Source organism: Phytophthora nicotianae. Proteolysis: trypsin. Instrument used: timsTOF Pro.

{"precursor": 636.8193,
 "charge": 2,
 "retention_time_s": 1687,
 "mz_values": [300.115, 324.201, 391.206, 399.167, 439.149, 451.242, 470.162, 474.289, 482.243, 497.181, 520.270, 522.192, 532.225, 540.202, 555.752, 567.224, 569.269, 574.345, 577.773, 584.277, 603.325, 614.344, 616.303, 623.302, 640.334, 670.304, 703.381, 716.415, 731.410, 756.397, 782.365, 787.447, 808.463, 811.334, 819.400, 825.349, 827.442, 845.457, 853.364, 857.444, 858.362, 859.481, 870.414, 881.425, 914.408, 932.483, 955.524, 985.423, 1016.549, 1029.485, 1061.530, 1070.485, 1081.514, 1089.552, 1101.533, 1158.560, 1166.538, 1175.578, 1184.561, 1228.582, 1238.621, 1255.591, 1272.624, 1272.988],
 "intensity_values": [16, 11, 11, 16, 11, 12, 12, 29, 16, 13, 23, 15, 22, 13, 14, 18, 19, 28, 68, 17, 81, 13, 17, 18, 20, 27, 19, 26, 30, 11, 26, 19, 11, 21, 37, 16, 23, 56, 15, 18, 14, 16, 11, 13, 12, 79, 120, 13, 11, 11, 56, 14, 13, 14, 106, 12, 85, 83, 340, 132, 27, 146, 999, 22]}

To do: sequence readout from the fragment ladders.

At charge 2+, a precursor m/z of 636.8193 gives a neutral mass of 1271.624 Da.

y ions read from the C-terminal end; the starting point is water plus a proton (19.018):
y? 474.289: +455.271 = a gap (residues unknown)
y? 603.325: +129.036 = E
y? 716.415: +113.090 = L/I
y? 845.457: +129.042 = E
y? 932.483: +87.026 = S
y? 1061.530: +129.047 = E
y? 1175.578: +114.048 = N
From: last y ion; to: whole peptide (MH+); difference: 97.05 = P

For the b series, read from the N-terminus and start from a proton (1.007):
b? 670.304: +669.297 = a gap (residues unknown)
b? 985.423: +315.119 = a gap (could be E + W, in either order)
From the last b ion to the whole peptide (MH+ - H2O): 269.20 = a gap (could be L/I + R, in either order)

Given the precursor mass, the b ion at 985.423 and the y ion at 474.289 break bonds that are 186.07 apart: W

The steps fix PNESELEW<gap 269.20>, where a mass stands for residues that they leave open. Read L as L or I.

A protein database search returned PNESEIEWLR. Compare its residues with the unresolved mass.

269.20: LR, 269.185 by calculation
Calculated mass 1271.615 Da; observed 1271.624 Da.

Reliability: confident
Assigned peaks:
| m/z | ion |
|---|---|
| 474.289 | y3 |
| 540.202 | b5-NH3 |
| 603.325 | y4 |
| 670.304 | b6 |
| 716.415 | y5 |
| 827.442 | y6-H2O |
| 845.457 | y6 |
| 932.483 | y7 |
| 985.423 | b8 |
| 1061.530 | y8 |
| 1158.560 | y9-NH3 |
| 1175.578 | y9 |
| 1272.624 | precursor |